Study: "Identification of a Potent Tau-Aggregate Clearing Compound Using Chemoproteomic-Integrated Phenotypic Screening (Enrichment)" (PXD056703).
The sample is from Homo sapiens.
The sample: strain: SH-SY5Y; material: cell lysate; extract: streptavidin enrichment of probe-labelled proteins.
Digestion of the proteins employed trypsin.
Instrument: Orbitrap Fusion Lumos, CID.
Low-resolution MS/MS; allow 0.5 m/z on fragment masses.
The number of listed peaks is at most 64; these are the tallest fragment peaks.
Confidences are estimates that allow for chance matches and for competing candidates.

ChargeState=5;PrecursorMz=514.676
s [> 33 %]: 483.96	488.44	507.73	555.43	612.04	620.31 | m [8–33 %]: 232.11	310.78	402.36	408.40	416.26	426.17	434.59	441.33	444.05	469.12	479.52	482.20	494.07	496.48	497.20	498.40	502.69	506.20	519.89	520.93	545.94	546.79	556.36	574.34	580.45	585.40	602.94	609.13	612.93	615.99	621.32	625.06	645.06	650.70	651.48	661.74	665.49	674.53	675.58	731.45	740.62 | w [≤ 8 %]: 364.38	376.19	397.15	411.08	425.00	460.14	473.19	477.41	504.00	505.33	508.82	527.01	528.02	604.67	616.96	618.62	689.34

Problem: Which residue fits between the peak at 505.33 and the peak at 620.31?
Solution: The gap is 114.98, which matches aspartate (D), residue mass 115.03.

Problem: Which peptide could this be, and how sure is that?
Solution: FK[+229.1629]DPNC[+57.0215]VGTVLASRPHTLDGR
Conf.: 0.99

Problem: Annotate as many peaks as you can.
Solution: 232.11 [y2], 310.78 [b3^2], 416.26 [b5^2], 460.14 [y4], 477.41 [a2], 496.48 [b6^2], 505.33 [b2], 545.94 [b7^2], 555.43 [y10^2], 612.04 [y11^2], 620.31 [b3], 621.32 [b3 iso1], 625.06 [b9^2 or b15^3], 674.53 [b10^2], 740.62 [y14^2]

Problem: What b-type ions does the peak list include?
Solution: b2, b3, b5, b6, b7 and b10.

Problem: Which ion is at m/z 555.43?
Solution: m/z 555.43 is identified as y10^2, representing the last 10 residues (ASRPHTLDGR), charge 2+.